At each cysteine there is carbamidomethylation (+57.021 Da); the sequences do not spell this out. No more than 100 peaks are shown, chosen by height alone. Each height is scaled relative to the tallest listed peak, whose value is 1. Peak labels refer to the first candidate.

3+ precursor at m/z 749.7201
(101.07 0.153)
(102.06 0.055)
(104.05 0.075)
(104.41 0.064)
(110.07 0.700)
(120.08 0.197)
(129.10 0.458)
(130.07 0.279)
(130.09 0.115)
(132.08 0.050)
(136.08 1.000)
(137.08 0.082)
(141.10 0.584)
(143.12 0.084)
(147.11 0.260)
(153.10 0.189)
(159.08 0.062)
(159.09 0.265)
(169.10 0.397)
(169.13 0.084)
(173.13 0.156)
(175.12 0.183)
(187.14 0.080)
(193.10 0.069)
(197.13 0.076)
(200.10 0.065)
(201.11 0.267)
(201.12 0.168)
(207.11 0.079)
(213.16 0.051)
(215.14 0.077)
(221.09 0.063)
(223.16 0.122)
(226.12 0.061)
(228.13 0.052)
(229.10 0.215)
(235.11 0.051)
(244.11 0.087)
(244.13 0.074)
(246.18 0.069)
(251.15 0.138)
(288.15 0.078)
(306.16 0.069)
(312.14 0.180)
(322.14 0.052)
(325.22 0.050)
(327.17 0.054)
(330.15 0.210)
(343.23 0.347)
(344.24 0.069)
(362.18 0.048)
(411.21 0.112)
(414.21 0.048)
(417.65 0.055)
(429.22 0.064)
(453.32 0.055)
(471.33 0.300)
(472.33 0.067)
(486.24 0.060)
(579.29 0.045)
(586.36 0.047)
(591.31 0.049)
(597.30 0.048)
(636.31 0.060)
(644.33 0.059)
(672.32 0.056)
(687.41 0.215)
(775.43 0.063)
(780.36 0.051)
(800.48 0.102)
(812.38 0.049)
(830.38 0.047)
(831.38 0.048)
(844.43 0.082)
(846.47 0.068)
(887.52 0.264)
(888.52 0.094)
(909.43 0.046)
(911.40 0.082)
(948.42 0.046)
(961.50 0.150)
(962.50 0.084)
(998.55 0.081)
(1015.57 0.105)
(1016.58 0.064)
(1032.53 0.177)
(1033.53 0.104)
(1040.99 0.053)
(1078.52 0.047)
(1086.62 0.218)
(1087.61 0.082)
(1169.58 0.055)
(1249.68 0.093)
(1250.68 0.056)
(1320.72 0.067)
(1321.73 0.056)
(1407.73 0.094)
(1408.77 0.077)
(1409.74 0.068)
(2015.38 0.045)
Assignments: y1 +K (147.11) | y2 +V (246.18) | y3 +P (343.23) | y4 +K (471.33) | y5 +D (586.36) | y6 +T (687.41) | y7 +L (800.48) | y8 +S (887.52) | y9 +Q (1015.57) | y10 +A (1086.62) | y11 +Y (1249.68) | y12 +A (1320.72) | y13 +S (1407.73) | b2 +PA (169.10) | b6 (597.30) | y1-H2O (129.10) | y1-NH3 (130.09) | y3-H2O (325.22) | y4-H2O (453.32) | y9-NH3 (998.55) | b6-H2O (579.29) | b7-H2O (636.31) | b9-H2O (909.43) | a2 (141.10) | int. SA (159.08) | int. PV-CO (169.13) | int. TV-CO (173.13) | int. LT-CO (187.14) | int. PV (197.13) | int. AQ (200.10) | int. PM-CO (201.11) | int. TV (201.12) | int. AY-CO (207.11) | int. LT (215.14) | int. PM (229.10) | int. AY (235.11) | int. GW (244.11) | int. DK (244.13) | int. PMT-H2O (312.14) | int. SAY (322.14) | int. PMT (330.15) | int. PMTV (429.22) | int. PMTVG (486.24) | int. PMTVGW (672.32) | immonium Q (101.07) | immonium M (104.05) | immonium Y (136.08) | immonium W (159.09) | immonium Y 13C (137.08) | y3 13C (344.24) | y4 13C (472.33) | y8 13C (888.52) | y11 13C (1250.68) | y12 13C (1321.73)
Possible identities: {"PAPMTVGWSAYAQSLTDKPVK": "firm"}
Mods: none | Calculated mass: 2246.1405 Da | Share of listed intensity explained: 65% | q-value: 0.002 | Taxon: Bordetella bronchiseptica

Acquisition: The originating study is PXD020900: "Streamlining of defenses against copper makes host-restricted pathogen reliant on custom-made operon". Source organism: Bordetella bronchiseptica. Conditions of this sample: material: cells; medium: Stainer-Scholte medium. Digestion was done with trypsin. The mass spectrometer used for acquisition was Q Exactive.